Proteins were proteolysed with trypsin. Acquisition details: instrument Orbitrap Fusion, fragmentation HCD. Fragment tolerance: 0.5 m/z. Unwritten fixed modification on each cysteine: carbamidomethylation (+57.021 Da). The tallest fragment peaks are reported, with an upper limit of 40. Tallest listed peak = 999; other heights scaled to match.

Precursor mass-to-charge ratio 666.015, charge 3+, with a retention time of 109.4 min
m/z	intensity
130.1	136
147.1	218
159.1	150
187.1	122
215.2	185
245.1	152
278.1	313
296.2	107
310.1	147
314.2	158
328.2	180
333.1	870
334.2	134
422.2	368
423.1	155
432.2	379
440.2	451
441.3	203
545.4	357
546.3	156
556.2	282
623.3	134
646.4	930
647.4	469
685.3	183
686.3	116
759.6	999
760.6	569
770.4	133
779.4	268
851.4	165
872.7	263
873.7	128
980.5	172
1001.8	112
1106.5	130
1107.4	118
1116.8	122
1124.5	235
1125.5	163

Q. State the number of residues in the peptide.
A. Residues: 18.

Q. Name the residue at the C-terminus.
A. K, lysine.

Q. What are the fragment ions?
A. 147.1 y1; 333.1 y2; 432.2 y3; 545.4 y4; 646.4 y5; 759.6 y6; 872.7 y7; 1116.8 y9; 779.4 y13++; 440.2 b5; 1124.5 b11; 130.1 y1-NH3; 422.2 b5-H2O; 1106.5 b11-H2O; 770.4 y13-NH3++ or y13-H2O++; 159.1 immonium W; 546.3 y4 13C; 647.4 y5 13C; 760.6 y6 13C; 873.7 y7 13C; 1125.5 b11 13C

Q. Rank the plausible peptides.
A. SGPPTPDDLDELLTLVWK
Assignment confidence: secure, 99%

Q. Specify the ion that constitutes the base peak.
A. For m/z 759.6, the assignment is y6: the last 6 residues (LTLVWK), charge 1+.

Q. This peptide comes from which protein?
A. Cyclic nucleotide-binding protein (BK022_21830, A0A1S1P1D7), residues 307 to 324; it is shared, with other genes numbering 1.

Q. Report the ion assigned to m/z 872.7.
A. m/z 872.7 corresponds to y7, i.e. the last 7 residues (LLTLVWK), charge 1+.